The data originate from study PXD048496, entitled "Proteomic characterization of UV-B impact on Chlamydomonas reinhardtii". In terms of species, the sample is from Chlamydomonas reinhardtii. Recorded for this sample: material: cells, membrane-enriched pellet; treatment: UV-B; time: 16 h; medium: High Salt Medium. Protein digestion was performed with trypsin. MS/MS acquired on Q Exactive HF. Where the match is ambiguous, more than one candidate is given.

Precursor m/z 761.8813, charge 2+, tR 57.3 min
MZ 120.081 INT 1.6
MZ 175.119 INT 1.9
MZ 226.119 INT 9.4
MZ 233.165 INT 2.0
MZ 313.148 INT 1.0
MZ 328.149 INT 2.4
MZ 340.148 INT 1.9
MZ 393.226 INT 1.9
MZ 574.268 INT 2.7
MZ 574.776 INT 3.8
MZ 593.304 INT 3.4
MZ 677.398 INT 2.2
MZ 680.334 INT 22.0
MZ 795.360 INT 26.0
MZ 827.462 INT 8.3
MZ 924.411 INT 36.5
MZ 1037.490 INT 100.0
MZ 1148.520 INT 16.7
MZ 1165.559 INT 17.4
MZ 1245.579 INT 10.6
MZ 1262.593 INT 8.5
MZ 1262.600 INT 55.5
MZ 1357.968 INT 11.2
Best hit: LFPQLEDSAEFAR (confidence 99%)
Modifications: none; Monoisotopic mass: 1521.7464 Da; Precursor mass error: +1.1 ppm; Share of listed intensity explained: 90%; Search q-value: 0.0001; Taxon: Chlamydomonas reinhardtii; Observed mass: 1521.748 Da
Fragment assignments:
120.081  F immonium
175.119  y1+
226.119  internal-PQ
233.165  a2+
393.226  y3+
574.268  y10-H2O++
574.776  y10-NH3++
593.304  y5+
680.334  y6+
795.360  y7+
924.411  y8+
1037.490  y9+
1148.520  y10-NH3+
1165.559  y10+
1245.579  y11-NH3+
1262.600  y11+